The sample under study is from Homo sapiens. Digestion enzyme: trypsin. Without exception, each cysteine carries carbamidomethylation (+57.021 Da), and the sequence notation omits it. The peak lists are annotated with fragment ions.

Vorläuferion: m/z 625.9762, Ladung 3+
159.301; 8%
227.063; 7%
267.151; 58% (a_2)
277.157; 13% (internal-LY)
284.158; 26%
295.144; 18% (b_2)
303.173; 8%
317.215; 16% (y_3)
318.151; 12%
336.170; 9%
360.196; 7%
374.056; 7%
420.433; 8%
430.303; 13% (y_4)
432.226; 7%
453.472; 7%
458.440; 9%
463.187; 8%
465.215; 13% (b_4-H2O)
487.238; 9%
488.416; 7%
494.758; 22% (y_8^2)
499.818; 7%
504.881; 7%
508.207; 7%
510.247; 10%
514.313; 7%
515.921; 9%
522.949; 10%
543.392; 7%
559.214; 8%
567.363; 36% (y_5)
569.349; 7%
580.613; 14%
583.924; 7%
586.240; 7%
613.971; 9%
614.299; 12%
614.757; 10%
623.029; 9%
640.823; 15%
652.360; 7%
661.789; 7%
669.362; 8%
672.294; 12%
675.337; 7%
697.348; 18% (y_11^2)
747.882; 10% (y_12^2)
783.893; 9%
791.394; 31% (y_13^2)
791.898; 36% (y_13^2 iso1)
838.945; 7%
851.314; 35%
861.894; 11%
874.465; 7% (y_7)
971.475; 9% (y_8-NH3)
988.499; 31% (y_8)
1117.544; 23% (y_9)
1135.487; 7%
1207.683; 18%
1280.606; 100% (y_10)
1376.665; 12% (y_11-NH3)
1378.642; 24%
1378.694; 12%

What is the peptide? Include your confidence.
FFSTLYENCFHILGK
Confidence: 99%

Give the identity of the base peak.
The annotation at m/z 1280.606 is y_10, which stands for the last 10 residues (YENCFHILGK), charge 1+.

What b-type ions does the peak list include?
b2.

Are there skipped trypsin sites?
No missed cleavages.

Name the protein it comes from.
Exportin-5 (XPO5, Q9HAV4), residues 839 to 853.